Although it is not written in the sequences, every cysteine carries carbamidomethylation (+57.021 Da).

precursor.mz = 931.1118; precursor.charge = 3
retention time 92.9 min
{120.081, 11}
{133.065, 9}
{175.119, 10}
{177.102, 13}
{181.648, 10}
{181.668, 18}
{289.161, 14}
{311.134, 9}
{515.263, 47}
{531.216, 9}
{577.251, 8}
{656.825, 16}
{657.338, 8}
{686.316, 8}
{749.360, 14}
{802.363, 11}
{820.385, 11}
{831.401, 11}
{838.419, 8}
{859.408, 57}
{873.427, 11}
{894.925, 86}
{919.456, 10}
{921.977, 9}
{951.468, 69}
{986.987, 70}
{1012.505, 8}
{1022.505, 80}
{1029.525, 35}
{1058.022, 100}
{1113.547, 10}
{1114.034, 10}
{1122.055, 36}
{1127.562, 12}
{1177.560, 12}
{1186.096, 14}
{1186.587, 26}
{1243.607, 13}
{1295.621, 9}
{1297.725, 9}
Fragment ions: 175.119 y1 +R, 289.161 y3 +GG, 515.263 y5 +PE, 1029.525 y9, 656.825 y12²⁺ +PAD, 749.360 y14²⁺ +AN, 859.408 y16²⁺ +GY, 894.925 y17²⁺ +A, 951.468 y18²⁺ +I, 986.987 y19²⁺ +A, 1022.505 y20²⁺ +A, 1058.022 y21²⁺ +A, 1122.055 y22²⁺ +Q, 1243.607 y24²⁺ +DQ, 1012.505 y9-NH3, 1295.621 y12-NH3, 1177.560 y23-NH3²⁺, 531.216 b5-H2O, 177.102 a2, 120.081 immonium F
Call: GFTDQQAAAIAGYANPADNPFRPEGGR (0.99)
Matched intensity: 76% | Backbone bonds with an ion: 14 of 26 | Source protein: Transcriptional regulatory protein (Rv2017, O53463) | Organism: Mycobacterium tuberculosis

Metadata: The sample was sourced from Mycobacterium tuberculosis H37Rv. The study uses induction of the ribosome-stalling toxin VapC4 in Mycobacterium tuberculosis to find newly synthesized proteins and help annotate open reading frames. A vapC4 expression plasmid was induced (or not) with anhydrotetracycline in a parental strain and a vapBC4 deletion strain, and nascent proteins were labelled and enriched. Proteins were digested with trypsin. What were the spectra measured on? Orbitrap Eclipse.